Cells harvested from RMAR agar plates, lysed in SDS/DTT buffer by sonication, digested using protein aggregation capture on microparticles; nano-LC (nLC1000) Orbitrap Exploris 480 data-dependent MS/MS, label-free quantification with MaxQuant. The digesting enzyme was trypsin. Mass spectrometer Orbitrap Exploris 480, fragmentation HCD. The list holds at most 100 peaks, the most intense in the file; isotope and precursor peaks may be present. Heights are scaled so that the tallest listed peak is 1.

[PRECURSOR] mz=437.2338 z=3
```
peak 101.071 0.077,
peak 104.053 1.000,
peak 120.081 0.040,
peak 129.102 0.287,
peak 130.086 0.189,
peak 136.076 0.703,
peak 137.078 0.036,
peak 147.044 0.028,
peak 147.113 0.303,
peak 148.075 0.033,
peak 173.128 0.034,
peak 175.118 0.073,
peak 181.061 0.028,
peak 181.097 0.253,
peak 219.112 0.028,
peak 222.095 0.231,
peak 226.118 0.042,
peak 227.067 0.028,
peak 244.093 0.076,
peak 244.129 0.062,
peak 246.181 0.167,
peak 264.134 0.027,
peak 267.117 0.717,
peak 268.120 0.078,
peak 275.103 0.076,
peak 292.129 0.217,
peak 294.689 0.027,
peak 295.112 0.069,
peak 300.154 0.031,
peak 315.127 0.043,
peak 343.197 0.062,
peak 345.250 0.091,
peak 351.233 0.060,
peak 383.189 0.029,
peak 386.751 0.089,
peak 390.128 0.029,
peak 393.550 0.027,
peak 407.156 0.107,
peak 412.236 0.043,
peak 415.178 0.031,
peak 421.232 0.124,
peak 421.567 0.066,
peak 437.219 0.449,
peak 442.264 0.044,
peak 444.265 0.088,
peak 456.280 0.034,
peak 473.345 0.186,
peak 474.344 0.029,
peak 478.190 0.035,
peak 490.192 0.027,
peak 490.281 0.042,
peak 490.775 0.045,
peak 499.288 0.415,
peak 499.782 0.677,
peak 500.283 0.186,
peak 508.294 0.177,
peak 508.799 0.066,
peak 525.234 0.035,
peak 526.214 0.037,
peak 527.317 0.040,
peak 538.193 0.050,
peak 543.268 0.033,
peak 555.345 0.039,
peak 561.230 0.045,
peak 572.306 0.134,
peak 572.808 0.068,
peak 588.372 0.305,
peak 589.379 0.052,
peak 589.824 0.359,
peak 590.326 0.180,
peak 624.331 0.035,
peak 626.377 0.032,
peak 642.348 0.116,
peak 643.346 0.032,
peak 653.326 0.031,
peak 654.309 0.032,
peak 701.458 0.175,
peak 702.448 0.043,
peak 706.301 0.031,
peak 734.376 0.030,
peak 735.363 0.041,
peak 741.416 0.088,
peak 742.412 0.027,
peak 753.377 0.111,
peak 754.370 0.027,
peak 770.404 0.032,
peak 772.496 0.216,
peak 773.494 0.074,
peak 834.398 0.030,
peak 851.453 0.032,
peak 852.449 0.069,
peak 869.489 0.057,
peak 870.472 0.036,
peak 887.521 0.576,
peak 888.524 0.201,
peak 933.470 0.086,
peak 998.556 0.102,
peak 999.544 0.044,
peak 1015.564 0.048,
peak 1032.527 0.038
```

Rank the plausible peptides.
1) MYQDALDKVVK (prob. 0.99)

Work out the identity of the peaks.
m/z 101.071: imm(Q)
m/z 104.053: imm(M)
m/z 129.102: y_1-H2O+
m/z 130.086: y_1-NH3+
m/z 136.076: imm(Y)
m/z 137.078: imm(Y) iso1
m/z 147.113: y_1+
m/z 173.128: y_3++
m/z 244.093: internal QD
m/z 244.129: internal DK
m/z 246.181: y_2+
m/z 264.134: internal YQ-CO
m/z 267.117: a_2+
m/z 268.120: a_2+ iso1
m/z 292.129: internal YQ
m/z 294.689: y_5++
m/z 295.112: b_2+
m/z 300.154: internal DAL
m/z 343.197: internal DKV
m/z 345.250: y_3+
m/z 351.233: y_6++
m/z 386.751: y_7++
m/z 393.550: y_10+++
m/z 407.156: internal YQD
m/z 442.264: internal DKVV
m/z 444.265: y_8++
m/z 456.280: internal LDKV
m/z 473.345: y_4+
m/z 478.190: internal YQDA
m/z 499.288: y_9-H2O++
m/z 499.782: y_9-NH3++
m/z 500.283: y_9-NH3++ iso1
m/z 508.294: y_9++
m/z 508.799: y_9++ iso1
m/z 538.193: b_4+
m/z 588.372: y_5+
m/z 589.379: y_5+ iso1
m/z 589.824: y_10++
m/z 590.326: y_10++ iso1
m/z 701.458: y_6+
m/z 772.496: y_7+
m/z 773.494: y_7+ iso1
m/z 887.521: y_8+
m/z 888.524: y_8+ iso1
m/z 998.556: y_9-NH3+